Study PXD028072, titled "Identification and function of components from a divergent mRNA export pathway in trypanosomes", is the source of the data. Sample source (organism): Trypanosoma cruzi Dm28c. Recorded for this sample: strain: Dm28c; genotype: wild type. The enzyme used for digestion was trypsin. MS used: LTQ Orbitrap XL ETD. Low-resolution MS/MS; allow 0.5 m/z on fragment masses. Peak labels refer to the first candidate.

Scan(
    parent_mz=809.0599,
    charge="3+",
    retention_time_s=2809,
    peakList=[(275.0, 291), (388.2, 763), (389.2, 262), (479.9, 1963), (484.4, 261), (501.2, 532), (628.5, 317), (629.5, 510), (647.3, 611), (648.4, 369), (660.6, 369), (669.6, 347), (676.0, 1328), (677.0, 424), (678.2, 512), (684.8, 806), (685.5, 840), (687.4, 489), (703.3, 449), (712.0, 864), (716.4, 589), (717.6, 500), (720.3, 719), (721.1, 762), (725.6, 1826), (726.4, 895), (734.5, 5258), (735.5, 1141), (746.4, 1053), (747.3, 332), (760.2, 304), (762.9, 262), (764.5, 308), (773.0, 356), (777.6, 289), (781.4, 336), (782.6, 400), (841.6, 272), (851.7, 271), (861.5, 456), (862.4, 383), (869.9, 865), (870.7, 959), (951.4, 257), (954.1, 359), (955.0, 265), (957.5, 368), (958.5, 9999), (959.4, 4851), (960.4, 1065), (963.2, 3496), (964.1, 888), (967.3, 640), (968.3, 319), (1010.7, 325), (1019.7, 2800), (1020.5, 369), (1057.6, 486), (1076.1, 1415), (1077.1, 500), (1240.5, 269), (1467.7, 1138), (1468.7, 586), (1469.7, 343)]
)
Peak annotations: 647.3 y6, 746.4 y7 +V, 958.5 y9 +PD, 479.9 y9(2+), 1057.6 y10 +V, 841.6 y16(2+), 869.9 y17(2+) +G, 963.2 y18(2+) +W, 1019.7 y19(2+) +I, 1076.1 y20(2+) +I, 275.0 b2 +NC(+57.02), 388.2 b3 +I, 501.2 b4 +I, 687.4 b5 +W, 1240.5 b11, 684.8 b12(2+) +Q, 1467.7 b13 +V, 734.5 b13(2+), 676.0 b12-H2O(2+), 725.6 b13-H2O(2+), 712.0 y20-H2O(3+) or y20-NH3(3+), 389.2 b3 M+1, 747.3 y7 M+1, 959.4 y9 M+1, 1468.7 b13 M+1
Leading candidate: NC(+57.02)IIWGNHSGTQVPDVNSATVR - firm, 99%
PTMs: carbamidomethylation on C2
Elemental formula: C102H161N33O34S
Monoisotopic mass: 2424.1604 Da
Explained intensity: 69%
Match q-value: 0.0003
Source protein: Malate dehydrogenase (TCDM_07857, V5BI57)
Residues: 184-205
Protein's organism: Trypanosoma cruzi
Observed mass: 2424.158 Da